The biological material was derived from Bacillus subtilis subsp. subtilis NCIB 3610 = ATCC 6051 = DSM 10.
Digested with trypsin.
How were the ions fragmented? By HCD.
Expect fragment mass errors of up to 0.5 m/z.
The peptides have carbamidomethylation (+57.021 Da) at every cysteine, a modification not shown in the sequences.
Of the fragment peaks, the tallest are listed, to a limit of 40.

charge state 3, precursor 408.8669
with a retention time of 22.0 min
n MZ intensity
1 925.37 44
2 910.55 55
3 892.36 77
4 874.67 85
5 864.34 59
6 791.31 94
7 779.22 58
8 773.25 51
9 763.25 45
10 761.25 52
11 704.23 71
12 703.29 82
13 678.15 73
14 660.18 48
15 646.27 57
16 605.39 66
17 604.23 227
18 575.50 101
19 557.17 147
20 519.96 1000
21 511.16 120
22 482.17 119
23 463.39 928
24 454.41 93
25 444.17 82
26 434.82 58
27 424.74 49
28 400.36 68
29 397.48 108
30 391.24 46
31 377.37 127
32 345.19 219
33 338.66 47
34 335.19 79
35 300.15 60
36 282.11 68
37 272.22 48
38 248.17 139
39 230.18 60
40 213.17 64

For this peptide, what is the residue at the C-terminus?
Lysine (K)

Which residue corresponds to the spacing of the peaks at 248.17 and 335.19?
The gap amounts to 87.02; the matching residue is serine (S) at residue mass 87.03.

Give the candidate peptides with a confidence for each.
GELGDRDFSTK
Confidence: very high, 99%

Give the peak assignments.
y2 (248.17), y3 (335.19), y4 (482.17), y6²⁺ (377.37), y7²⁺ (434.82), y8 (925.37), y8²⁺ (463.39), y9²⁺ (519.96), b3 (300.15), y2-H2O (230.18), y8-H2O²⁺ (454.41), y10-H2O²⁺ (575.50), b3-H2O (282.11), a3 (272.22), y9-H2O²⁺ or y9-NH3²⁺ (511.16)

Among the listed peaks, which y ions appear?
y2, y3, y4, y6, y7, y8 and y9.